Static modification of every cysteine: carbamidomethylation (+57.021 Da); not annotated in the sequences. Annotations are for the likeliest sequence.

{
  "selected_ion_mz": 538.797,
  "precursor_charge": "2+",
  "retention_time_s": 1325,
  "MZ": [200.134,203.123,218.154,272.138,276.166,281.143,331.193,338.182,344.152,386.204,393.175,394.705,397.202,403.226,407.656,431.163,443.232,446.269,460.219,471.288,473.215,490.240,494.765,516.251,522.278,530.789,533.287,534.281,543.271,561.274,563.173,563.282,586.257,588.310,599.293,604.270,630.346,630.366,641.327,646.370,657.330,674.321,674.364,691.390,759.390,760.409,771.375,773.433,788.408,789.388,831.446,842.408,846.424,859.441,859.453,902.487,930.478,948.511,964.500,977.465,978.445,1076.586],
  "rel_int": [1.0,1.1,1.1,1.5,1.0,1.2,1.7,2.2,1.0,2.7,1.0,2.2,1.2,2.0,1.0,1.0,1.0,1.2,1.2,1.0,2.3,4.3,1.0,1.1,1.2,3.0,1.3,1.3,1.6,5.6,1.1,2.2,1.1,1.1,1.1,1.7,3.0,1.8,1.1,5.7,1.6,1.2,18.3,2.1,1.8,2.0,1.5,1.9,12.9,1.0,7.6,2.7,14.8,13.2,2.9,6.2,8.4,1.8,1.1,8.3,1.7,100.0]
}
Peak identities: [(218.154, "y(2)+"), (403.226, "y(4)+"), (490.240, "b(4)+"), (561.274, "b(5)+"), (281.143, "b(5)++"), (674.364, "b(6)+"), (788.408, "b(7)+"), (394.705, "b(7)++"), (859.441, "b(8)+"), (930.478, "b(9)+"), (386.204, "y(4)-NH3+"), (846.424, "y(8)-NH3+"), (902.487, "y(9)-H2O+"), (473.215, "b(4)-NH3+"), (543.271, "b(5)-H2O+"), (272.138, "b(5)-H2O++"), (657.330, "b(6)-NH3+"), (771.375, "b(7)-NH3+"), (842.408, "b(8)-NH3+"), (646.370, "a(6)+"), (760.409, "a(7)+"), (831.446, "a(8)+"), (1076.586, "p+")]
Call: RGFEALNAAK (almost certain, 99%)
Molecular formula: C47H77N15O14; Explained intensity: 78%; Backbone bonds with an ion: 6 of 9; Protein: Cystathionine beta-lyase (CCNA_01491, A0A0H3C825); Species: Caulobacter vibrioides; Residues whose order the peaks leave open: R1-E4

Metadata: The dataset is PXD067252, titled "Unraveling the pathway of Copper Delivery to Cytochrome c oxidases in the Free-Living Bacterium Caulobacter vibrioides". Source species: Caulobacter vibrioides NA1000. Digestion was done with trypsin. Mass spectrometer used: timsTOF Pro.